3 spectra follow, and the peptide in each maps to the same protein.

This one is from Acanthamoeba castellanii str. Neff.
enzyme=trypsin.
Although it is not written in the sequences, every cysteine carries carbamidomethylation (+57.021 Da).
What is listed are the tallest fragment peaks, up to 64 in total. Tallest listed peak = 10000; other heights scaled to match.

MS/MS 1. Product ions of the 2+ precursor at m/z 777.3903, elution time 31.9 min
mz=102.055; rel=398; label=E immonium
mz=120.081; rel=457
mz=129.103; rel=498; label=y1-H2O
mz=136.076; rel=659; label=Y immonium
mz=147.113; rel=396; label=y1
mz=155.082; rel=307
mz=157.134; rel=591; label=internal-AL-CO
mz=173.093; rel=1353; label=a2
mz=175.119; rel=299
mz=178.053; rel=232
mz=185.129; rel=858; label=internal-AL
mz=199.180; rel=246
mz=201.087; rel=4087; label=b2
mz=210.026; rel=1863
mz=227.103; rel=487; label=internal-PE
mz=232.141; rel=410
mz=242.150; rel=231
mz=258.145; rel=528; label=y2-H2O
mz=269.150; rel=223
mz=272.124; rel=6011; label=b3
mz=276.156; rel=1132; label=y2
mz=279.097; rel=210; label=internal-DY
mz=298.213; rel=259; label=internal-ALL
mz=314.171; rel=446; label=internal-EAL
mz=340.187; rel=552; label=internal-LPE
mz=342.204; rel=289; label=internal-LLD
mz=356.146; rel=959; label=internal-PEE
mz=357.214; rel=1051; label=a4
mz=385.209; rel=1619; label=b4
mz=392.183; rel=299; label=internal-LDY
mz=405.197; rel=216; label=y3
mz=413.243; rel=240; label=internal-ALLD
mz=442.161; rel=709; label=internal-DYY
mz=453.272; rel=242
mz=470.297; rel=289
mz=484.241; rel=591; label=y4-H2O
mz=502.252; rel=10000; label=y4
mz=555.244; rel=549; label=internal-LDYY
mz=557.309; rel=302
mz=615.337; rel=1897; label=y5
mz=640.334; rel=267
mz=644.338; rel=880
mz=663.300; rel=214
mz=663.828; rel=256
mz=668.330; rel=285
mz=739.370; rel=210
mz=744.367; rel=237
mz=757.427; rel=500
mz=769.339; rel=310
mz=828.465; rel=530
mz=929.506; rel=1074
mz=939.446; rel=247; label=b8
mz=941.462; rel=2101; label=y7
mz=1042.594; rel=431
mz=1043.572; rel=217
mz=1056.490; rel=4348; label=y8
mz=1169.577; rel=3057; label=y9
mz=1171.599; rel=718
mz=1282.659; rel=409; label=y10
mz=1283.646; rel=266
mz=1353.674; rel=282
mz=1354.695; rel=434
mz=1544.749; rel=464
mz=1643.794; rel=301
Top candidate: AEALLDYYLPEEK, probability 0.99

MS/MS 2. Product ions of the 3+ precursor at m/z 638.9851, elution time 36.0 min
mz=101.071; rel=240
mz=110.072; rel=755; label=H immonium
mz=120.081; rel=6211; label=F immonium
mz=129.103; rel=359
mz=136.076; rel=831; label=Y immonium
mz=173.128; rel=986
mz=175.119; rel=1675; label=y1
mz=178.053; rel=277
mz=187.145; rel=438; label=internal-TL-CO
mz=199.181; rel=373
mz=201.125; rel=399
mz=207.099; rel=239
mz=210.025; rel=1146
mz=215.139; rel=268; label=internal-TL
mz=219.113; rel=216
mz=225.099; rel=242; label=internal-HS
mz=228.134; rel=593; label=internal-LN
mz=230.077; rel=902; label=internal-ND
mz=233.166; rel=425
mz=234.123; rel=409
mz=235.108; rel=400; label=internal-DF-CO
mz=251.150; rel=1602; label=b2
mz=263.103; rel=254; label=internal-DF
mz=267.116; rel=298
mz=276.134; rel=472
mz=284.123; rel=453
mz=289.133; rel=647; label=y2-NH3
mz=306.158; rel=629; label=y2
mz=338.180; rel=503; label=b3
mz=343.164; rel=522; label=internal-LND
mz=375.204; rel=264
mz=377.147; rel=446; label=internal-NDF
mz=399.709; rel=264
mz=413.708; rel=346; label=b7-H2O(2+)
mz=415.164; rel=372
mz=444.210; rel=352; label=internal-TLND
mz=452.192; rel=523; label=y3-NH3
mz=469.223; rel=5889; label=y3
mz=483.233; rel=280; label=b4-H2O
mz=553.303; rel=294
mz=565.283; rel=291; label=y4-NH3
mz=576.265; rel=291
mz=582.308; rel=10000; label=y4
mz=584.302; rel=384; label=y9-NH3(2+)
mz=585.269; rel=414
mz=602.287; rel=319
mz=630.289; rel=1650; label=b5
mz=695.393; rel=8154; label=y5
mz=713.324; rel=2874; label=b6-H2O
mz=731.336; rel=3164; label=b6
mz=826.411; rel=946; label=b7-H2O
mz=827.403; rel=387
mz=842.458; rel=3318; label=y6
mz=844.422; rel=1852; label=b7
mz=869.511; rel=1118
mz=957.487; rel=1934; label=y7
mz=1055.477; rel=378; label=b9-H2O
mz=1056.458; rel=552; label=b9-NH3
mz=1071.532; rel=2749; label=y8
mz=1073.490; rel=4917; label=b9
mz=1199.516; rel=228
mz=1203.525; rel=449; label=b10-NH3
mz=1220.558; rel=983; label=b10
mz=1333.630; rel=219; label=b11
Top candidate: LHSYETLNDFLIYMR, probability 0.99

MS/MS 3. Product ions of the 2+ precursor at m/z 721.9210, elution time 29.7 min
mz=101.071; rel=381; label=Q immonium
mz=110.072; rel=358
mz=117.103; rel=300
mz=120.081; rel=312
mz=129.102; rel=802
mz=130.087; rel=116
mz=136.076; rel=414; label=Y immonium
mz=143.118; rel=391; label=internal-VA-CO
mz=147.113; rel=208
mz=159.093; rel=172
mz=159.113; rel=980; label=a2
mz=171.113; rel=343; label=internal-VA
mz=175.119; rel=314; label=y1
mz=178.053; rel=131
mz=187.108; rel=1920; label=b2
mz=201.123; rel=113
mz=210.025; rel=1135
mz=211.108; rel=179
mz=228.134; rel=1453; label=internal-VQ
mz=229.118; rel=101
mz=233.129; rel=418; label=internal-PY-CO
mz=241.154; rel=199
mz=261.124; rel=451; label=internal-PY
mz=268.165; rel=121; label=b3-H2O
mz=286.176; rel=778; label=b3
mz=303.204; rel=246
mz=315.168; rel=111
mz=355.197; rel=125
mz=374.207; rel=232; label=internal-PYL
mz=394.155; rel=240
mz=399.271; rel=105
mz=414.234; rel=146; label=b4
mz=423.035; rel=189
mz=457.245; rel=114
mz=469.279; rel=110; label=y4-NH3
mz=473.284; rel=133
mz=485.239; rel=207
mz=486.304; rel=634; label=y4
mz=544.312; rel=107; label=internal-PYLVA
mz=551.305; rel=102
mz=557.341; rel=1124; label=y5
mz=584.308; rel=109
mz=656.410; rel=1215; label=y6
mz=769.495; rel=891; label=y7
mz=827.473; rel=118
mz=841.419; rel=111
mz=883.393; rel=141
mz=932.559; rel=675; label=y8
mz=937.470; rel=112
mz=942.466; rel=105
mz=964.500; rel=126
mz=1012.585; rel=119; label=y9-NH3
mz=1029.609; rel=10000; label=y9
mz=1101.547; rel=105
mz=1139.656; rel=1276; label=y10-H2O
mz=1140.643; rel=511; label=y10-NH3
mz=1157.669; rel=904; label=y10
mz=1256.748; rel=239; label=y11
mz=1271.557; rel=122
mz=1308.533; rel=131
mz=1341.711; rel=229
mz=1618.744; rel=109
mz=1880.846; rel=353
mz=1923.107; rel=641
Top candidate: SVVQPYLVAPTLR, probability 0.99

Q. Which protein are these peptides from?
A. Uncharacterized protein (ACA1_174580, L8HHV7).

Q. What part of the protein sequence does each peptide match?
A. AEALLDYYLPEEK (141-153), LHSYETLNDFLIYMR (208-222), SVVQPYLVAPTLR (257-269).

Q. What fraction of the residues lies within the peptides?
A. Coverage 14% (41/303 residues).